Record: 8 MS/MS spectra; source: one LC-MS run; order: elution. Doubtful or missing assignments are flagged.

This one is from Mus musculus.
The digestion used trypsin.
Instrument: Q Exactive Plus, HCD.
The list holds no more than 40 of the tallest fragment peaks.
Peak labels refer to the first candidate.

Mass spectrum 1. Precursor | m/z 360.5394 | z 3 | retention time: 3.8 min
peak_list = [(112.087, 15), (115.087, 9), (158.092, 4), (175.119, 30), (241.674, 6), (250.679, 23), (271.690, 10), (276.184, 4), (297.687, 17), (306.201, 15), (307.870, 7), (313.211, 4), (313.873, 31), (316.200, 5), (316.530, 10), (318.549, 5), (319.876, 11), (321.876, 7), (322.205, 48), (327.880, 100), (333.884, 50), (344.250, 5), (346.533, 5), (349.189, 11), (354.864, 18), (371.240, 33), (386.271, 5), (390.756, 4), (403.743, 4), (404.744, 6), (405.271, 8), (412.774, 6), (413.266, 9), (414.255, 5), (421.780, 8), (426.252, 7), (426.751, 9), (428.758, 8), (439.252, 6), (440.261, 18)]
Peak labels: nothing assigned
Top candidate: no reliable match

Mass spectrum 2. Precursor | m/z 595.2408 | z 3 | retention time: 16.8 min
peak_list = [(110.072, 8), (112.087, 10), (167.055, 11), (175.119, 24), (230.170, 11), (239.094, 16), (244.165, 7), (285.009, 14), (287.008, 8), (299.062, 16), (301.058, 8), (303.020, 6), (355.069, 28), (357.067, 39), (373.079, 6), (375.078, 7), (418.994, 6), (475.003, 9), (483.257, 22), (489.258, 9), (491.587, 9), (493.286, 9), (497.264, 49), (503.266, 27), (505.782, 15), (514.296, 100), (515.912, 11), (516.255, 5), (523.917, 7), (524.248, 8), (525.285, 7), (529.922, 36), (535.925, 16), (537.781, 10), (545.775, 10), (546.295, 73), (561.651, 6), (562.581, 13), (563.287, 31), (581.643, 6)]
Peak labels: nothing assigned
Top candidate: unassigned

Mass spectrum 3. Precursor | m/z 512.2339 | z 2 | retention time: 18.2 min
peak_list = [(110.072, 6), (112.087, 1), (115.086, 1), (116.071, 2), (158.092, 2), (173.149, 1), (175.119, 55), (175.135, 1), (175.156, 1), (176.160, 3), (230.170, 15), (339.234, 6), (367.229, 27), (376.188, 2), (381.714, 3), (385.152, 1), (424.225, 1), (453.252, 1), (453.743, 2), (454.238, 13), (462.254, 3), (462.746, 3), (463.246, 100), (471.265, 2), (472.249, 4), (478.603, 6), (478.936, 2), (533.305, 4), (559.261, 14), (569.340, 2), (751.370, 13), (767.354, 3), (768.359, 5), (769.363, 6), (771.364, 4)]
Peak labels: nothing assigned
Top candidate: not identified

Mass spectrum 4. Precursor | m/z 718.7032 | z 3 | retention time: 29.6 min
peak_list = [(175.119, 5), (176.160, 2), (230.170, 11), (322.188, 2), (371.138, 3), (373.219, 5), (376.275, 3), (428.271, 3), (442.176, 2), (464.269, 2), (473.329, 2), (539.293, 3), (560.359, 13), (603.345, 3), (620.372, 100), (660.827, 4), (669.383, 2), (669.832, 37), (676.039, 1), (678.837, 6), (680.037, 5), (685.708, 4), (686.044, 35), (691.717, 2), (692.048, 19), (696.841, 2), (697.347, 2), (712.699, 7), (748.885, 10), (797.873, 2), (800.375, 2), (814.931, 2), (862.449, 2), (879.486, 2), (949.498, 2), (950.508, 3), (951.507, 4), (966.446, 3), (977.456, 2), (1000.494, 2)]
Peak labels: nothing assigned
Top candidate: unassigned

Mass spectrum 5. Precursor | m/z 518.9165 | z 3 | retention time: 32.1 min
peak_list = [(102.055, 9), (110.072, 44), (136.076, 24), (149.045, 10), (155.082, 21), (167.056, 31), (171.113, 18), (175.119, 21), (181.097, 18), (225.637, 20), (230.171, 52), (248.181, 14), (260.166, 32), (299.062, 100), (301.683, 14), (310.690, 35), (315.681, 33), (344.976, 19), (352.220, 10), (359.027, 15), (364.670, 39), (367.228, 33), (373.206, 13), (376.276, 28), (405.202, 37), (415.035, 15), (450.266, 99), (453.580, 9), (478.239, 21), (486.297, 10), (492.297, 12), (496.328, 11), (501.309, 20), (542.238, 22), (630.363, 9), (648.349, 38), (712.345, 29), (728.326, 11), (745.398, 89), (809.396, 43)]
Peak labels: nothing assigned
Top candidate: no peptide assigned

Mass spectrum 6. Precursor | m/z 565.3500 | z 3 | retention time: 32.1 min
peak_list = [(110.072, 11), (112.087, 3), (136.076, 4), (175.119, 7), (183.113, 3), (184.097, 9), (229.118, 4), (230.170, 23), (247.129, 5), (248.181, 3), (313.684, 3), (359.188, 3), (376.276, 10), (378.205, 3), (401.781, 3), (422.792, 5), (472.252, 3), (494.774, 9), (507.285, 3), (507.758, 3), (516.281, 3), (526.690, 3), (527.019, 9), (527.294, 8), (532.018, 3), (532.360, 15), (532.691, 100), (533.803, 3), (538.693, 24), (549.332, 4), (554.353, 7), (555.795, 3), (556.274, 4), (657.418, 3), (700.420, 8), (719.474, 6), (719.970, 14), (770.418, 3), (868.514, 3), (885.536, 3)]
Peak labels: nothing assigned
Top candidate: no confident match

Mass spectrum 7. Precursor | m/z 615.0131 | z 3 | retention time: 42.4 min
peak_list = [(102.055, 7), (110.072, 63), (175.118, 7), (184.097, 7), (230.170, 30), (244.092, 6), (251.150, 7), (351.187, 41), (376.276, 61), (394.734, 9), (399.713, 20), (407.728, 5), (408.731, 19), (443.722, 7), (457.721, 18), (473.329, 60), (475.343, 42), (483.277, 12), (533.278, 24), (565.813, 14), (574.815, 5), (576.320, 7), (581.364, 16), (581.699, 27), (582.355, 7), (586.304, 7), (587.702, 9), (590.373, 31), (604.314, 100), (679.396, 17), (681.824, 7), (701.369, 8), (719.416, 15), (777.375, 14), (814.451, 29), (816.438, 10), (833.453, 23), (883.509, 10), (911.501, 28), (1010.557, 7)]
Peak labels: nothing assigned
Top candidate: not identified

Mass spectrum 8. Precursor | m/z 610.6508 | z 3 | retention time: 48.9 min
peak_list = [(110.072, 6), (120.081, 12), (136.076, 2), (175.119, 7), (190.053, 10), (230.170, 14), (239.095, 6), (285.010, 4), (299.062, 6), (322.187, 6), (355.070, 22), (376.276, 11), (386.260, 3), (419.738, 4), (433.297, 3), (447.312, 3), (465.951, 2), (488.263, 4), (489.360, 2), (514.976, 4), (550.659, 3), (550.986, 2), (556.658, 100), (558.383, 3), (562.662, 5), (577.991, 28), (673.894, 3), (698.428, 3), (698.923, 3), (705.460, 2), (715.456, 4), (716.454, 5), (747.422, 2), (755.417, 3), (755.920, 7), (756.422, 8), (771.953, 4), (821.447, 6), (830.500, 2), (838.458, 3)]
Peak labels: y1 +R at 175.12; y2 +F at 322.19; y10++ at 747.42; b1 +(+42.01)-M(+15.99) at 190.05; y4-H3PO4 at 488.26; y7-H3PO4 at 838.46; y7-H3PO4++ at 419.74; y10-H3PO4++ at 698.43; y11-H3PO4++ at 771.95; b5-CH4SO at 830.50; p-H3PO4+++ at 577.99; internal SLK(+229.16) at 558.38; imm F at 120.08; intact tag at 230.17; y10-H3PO4++ 13C at 698.92
Top candidate: (+42.01)-M(+15.99)FSLK(+229.16)PPRPS(+79.97)FR (confidence 0.85)
Theoretical neutral mass: 1828.9262 Da | Precursor mass error: +2.4 ppm | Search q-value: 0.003